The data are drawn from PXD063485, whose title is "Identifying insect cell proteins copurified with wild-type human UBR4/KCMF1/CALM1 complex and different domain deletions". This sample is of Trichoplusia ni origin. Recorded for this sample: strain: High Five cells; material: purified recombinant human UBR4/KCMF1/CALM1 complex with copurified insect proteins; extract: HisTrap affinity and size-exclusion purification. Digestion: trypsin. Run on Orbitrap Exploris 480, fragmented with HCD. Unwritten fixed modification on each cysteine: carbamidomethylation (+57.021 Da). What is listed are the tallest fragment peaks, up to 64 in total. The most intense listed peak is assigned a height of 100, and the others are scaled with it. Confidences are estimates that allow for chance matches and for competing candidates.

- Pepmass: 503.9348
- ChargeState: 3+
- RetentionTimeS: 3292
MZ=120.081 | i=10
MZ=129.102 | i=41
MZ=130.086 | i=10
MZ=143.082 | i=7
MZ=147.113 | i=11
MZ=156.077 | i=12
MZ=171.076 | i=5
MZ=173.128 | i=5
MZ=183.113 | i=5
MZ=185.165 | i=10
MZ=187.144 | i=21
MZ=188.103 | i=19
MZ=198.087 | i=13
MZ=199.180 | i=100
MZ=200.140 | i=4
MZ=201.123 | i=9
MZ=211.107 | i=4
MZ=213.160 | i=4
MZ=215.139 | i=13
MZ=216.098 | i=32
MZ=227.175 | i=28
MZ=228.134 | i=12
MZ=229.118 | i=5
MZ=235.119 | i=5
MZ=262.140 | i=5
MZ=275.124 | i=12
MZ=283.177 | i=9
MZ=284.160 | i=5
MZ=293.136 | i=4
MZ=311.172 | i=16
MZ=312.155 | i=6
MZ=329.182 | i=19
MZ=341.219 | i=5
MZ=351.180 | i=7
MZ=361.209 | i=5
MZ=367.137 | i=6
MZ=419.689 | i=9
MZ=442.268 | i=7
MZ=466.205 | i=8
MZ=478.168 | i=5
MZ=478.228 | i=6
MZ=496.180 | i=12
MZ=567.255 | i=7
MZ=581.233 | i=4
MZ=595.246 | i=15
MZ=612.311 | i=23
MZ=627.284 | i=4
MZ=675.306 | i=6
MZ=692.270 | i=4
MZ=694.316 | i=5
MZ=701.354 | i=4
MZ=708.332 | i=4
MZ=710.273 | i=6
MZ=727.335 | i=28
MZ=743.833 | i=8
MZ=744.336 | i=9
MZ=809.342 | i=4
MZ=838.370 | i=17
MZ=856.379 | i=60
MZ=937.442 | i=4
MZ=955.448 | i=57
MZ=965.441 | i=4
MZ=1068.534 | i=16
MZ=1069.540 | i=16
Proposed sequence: LINTLVEDGGHVDK
Certainty: 99%
Precursor mass error: -0.6 ppm | Share of listed intensity explained: 77% | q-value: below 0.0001 | Protein's organism: Trichoplusia ni | Measured neutral mass: 1508.783 Da
Annotation:
147.113: y1 +K
262.140: y2 +D
361.209: y3 +V
612.311: y6 +GGH
727.335: y7 +D
856.379: y8 +E
955.448: y9 +V
478.228: y9(2+)
1068.534: y10 +L
227.175: b2 +LI
341.219: b3 +N
442.268: b4 +T
129.102: y1-H2O
130.086: y1-NH3
838.370: y8-H2O
419.689: y8-H2O(2+)
937.442: y9-H2O
199.180: a2
185.165: internal LV-CO
187.144: internal TL-CO
188.103: internal NT-CO
198.087: internal NT-H2O
200.140: internal IN-CO
201.123: internal VE-CO
211.107: internal VE-H2O
213.160: internal LV
215.139: internal TL
216.098: internal NT
228.134: internal IN
229.118: internal VE
311.172: internal INT-H2O
329.182: internal INT
351.180: internal GGHV
367.137: internal DGGH
1069.540: y10 13C